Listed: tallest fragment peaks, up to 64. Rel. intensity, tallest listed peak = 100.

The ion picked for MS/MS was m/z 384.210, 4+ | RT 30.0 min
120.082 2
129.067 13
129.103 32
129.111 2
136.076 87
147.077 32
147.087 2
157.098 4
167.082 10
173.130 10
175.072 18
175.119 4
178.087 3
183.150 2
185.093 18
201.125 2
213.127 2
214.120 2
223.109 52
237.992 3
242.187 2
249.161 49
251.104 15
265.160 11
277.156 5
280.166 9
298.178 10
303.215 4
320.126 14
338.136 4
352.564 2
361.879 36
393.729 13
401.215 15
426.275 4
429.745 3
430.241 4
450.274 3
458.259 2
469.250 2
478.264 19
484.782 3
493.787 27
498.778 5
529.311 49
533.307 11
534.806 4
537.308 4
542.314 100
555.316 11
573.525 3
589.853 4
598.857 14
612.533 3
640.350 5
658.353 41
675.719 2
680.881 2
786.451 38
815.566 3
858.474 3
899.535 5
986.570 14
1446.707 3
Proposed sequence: SSYLPSIKEPERK
Match confidence: high
Mods: none | Elemental formula: C68H112N18O22 | Calculated mass: 1532.8199 Da | Explained intensity: 88% | Backbone bonds with an ion: 9 of 12 | Protein: Deuterosome assembly protein 1 (DEUP1, Q05D60) | Location: 315-327 | Species: Homo sapiens | Neutral mass: 1532.811 Da | Order not fixed by the main ion series: P10-E11, R12-K13
Peaks accounted for:
542.314: y9++
136.076: imm. Y
223.109: SY-CO internal
249.161: YL-CO internal
529.311: y4
658.353: y5
786.451: y6
361.879: y9+++
129.103: y1-H2O
147.077: a2
493.787: y8++
185.093: PS internal
175.072: b2
251.104: SY internal
598.857: y10++
320.126: b3-H2O
986.570: y8
393.729: y6++
265.160: y4++
533.307: y9-H2O++
555.316: PSIKE internal
167.082: PS-H2O internal
173.130: SI-CO internal
298.178: LPS internal
280.166: LPS-H2O internal
899.535: y7
277.156: YL internal
640.350: y5-H2O
303.215: y2
589.853: y10-H2O++
426.275: PSIK internal
157.098: PS-CO internal
338.136: b3
858.474: b8-H2O
450.274: y7++
484.782: y8-H2O++
429.745: b8-H2O++
201.125: SI internal
242.187: IK internal

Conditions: The biological source of the sample is Homo sapiens. Fragmented using HCD.